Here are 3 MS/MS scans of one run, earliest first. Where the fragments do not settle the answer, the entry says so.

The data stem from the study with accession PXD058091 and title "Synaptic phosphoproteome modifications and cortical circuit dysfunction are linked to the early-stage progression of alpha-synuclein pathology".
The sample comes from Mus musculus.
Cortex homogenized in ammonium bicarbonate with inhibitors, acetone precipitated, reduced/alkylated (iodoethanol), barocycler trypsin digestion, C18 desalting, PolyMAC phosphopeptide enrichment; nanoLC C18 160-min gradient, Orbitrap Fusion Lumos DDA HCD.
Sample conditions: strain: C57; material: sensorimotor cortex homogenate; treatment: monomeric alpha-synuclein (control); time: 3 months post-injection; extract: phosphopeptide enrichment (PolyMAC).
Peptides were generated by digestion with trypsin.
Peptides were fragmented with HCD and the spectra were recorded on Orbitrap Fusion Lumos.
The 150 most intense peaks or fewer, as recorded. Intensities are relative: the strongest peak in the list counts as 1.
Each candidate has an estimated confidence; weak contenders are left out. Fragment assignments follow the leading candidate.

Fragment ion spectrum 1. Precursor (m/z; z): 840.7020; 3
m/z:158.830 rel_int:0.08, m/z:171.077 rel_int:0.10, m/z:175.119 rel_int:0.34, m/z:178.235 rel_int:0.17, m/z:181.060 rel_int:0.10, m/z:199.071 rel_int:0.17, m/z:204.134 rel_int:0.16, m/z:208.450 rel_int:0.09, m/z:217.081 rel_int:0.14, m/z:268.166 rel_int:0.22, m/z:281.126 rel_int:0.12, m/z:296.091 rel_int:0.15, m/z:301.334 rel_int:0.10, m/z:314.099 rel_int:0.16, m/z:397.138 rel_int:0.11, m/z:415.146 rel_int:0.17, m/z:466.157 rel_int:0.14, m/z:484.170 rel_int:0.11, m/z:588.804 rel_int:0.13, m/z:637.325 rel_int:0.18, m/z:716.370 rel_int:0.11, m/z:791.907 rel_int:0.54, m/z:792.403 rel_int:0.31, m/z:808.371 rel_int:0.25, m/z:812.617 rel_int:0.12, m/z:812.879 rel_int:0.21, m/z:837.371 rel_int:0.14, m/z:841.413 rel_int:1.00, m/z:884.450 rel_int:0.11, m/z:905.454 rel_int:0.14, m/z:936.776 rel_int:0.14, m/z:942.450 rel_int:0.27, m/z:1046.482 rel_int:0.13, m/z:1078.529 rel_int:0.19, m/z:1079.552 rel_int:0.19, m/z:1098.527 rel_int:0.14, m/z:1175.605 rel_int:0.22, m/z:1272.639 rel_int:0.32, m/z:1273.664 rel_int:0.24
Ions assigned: 175.119 is y1 +R | 884.450 is y7 | 1078.529 is y9 +PP | 1175.605 is y10 +P | 1272.639 is y11 +P | 1046.482 is y19-NH3 2+ | 199.071 is b2-H3PO4 | 314.099 is b3-H3PO4 | 415.146 is b4-H3PO4 | 268.166 is internal PAV
Rank 1: [Acetyl]-SS[Phospho]DTS[Phospho]PAVVTTPPPPSMPHKER
Certainty: very low, 15%
Other possibilities: [Acetyl]-S[Phospho]SDTS[Phospho]PAVVTTPPPPSMPHKER, very low, 15%; [Acetyl]-SSDTS[Phospho]PAVVTT[Phospho]PPPPSMPHKER, very low, 10%; [Acetyl]-SSDTSPAVVT[Phospho]T[Phospho]PPPPSMPHKER, very low, 10%; anything else, low, 50%
These differ only in where the modification sits.
Measured neutral mass: 2519.084 Da

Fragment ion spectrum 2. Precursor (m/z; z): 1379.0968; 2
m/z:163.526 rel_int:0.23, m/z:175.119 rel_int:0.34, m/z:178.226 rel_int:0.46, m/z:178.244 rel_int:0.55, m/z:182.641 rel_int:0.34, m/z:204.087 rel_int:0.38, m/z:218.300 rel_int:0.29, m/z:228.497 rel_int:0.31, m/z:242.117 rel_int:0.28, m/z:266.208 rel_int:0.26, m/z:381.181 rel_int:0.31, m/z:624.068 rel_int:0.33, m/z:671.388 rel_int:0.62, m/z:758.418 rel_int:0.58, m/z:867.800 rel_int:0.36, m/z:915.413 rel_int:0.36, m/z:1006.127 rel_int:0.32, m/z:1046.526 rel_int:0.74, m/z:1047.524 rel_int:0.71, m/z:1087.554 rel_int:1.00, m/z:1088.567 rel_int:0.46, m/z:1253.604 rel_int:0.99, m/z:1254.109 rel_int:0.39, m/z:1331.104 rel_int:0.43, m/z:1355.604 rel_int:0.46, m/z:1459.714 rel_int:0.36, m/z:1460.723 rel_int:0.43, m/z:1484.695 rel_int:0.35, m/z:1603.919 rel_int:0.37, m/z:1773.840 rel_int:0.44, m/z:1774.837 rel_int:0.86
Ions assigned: 175.119 is y1 +R | 671.388 is y6 | 758.418 is y7 +S | 1087.554 is y10 +PTM | 381.181 is b4 | 1773.840 is y16-H3PO4 | 1774.837 is y16-H3PO4 isotope
Rank 1: GPPEGSETMPYIDES[Phospho]PTMSPQLSAR
Certainty: fairly high, 90%
PTMs: phosphorylation on S15; Molecular formula: C113H178N29O45PS2; Mass error: +2.9 ppm; Share of listed intensity explained: 29%; Cleavages seen: 5 of 24; Measured neutral mass: 2756.179 Da

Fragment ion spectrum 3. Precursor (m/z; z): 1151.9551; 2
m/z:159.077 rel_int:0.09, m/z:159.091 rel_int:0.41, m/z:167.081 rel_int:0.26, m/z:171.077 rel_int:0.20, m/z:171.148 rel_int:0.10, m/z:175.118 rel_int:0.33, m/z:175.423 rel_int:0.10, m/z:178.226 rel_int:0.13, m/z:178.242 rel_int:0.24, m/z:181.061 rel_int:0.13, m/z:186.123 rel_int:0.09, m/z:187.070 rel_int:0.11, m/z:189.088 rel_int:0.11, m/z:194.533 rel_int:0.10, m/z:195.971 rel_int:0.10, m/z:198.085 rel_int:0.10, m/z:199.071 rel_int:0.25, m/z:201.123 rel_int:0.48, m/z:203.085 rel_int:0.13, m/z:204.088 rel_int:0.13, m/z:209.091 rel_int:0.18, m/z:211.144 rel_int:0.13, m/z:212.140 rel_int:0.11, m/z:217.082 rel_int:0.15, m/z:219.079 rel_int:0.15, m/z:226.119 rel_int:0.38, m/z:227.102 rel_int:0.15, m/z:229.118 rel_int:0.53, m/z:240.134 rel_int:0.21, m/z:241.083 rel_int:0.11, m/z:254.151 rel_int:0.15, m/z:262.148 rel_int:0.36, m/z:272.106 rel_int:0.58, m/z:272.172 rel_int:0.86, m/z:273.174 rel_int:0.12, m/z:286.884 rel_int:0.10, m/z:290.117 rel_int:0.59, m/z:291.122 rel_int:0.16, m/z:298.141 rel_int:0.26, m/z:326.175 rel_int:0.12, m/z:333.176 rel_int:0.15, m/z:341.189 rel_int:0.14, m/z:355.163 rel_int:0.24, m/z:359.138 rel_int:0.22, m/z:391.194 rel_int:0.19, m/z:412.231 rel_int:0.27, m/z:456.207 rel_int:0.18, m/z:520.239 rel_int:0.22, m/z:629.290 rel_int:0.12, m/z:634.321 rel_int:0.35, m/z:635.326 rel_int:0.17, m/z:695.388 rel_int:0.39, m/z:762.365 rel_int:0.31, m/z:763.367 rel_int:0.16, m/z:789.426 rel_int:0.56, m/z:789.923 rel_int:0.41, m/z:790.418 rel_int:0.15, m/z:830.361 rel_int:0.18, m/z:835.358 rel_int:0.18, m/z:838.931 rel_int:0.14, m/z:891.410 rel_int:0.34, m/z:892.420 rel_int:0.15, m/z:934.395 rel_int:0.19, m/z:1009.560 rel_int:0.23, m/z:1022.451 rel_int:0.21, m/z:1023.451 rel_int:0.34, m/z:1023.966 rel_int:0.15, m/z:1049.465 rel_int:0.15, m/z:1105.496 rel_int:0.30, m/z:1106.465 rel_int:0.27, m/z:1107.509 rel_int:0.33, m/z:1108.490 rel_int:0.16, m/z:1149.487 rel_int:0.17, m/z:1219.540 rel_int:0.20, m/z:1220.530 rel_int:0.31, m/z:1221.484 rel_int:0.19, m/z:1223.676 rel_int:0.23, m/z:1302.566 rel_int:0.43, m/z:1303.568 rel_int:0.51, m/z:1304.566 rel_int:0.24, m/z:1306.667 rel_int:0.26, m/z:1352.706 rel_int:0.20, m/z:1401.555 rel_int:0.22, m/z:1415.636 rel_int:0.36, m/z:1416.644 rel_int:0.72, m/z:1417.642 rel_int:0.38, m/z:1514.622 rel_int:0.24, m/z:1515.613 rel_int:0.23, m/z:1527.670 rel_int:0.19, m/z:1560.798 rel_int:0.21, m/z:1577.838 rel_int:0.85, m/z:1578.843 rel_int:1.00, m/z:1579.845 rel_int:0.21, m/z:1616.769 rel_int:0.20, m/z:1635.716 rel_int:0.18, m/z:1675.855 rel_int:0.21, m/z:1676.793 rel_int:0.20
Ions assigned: 175.118 is y1 +R | 262.148 is y2 +S | 391.194 is y3 +E | 520.239 is y4 +E | 762.365 is y6 +EL | 891.410 is y7 +E | 1022.451 is y8 +M | 203.085 is b2 +AM | 290.117 is b3 +S | 1105.496 is y9-H3PO4 | 1219.540 is y10-H3PO4 | 1514.622 is y12-NH3 | 272.106 is b3-H2O | 291.122 is b3 isotope | 763.367 is y6 isotope | 892.420 is y7 isotope | 1515.613 is y12-NH3 isotope
Rank 1: AMSMAS[Phospho]ILTNT[Phospho]MEELEESR
Certainty: medium, 80%
Other possibilities: AMSMASILT[Phospho]NT[Phospho]MEELEESR, very low, 5%; AMSMAS[Phospho]ILT[Phospho]NTMEELEESR, very low, 5%
These differ only in where the modification sits.
Measured neutral mass: 2301.896 Da